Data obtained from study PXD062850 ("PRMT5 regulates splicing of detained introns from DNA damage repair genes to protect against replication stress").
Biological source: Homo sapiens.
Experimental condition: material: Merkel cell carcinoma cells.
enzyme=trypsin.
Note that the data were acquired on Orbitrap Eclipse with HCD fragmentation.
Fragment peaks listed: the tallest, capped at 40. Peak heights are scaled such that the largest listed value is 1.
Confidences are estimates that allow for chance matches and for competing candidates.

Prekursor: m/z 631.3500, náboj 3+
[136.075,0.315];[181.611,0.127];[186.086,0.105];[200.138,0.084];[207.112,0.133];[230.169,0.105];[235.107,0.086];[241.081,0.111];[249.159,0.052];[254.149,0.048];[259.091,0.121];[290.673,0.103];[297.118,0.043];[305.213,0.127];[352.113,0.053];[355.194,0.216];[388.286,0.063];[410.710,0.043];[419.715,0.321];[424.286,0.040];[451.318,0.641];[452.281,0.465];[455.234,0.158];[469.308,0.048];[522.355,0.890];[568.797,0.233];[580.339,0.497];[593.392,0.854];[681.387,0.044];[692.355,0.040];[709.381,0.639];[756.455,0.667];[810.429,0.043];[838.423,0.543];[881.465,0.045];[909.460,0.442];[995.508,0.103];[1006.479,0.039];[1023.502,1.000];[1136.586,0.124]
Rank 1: [+304.2071]-FQEEANIYAAK[+304.2071]
Est. probability: 50%
Alternative assignments: [+304.2071]-FQEEANLYAAK[+304.2071], probability 50%
These differ only by I and L, which have the same mass.
Annotated peaks for the leading candidate: y1 451.318, y2 522.355, y3 593.392, y4 756.455, b1 452.281, b2 580.339, b3 709.381, b4 838.423, b5 909.460, b6 1023.502, b7 1136.586, b3-NH3 692.355, b6-NH3 1006.479, a1 424.286, a3 681.387, a4 810.429, a5 881.465, a6 995.508, internal-AN 186.086, internal-YA-CO 207.112, internal-YA 235.107, internal-EE-H2O 241.081, internal-EE 259.091, immonium Y 136.075, tag ion 305.213